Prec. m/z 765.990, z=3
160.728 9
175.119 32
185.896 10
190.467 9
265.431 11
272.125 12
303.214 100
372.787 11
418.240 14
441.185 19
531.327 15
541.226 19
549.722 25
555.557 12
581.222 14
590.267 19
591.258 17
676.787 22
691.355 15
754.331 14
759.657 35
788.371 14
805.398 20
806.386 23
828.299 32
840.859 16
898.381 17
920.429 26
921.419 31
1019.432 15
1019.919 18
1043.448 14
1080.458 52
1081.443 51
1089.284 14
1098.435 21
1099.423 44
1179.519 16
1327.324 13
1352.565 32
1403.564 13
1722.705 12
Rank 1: QEDKDGDGVGDVC[Carbamidomethyl]DN[Deamidated]C[Carbamidomethyl]IDKR
P(correct): 0.75
Alternatives: anything else - 0.25
Observed mass: 2294.948 Da
Peak labels: 175.12 = y1, 272.13 = internal DGV, 303.21 = y2, 418.24 = y3, 531.33 = y4, 541.23 = y8++, 549.72 = b11-H2O++, 676.79 = y11++, 691.36 = y5, 788.37 = y6-H2O, 806.39 = y6, 828.30 = b8-NH3, 840.86 = y15++, 898.38 = y16++, 921.42 = y7, 1019.92 = y18++, 1081.44 = y8, 1098.44 = b11-H2O, 1099.42 = b11-NH3, 1352.57 = y11

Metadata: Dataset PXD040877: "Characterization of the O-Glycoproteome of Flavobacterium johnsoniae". Derived from Flavobacterium johnsoniae UW101. Sample details: strain: UW101; extract: SDS-PAGE gel bands, trypsin digest. enzyme=trypsin. The instrument was Orbitrap Fusion Lumos.